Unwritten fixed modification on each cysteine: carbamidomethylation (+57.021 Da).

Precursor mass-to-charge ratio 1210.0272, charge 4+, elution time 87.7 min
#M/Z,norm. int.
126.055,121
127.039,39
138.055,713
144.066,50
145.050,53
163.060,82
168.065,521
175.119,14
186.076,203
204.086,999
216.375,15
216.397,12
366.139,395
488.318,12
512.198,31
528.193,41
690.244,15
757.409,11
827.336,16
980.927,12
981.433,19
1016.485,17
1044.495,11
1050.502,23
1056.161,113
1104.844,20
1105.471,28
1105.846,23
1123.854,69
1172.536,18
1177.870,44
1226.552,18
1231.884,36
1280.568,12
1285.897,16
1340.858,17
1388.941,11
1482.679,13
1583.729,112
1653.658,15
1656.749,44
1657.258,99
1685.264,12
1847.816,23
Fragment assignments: none made
Putative peptide: unknown

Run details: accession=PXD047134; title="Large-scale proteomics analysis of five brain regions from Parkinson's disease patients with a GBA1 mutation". Organism of origin: Homo sapiens. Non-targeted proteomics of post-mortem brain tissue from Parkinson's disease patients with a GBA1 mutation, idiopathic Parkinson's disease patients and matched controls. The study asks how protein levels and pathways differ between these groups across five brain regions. The sample: material: brain tissue; clinical group: idiopathic Parkinson's disease. Digest: trypsin. For these measurements the instrument was Q Exactive HF and fragmentation was done by HCD.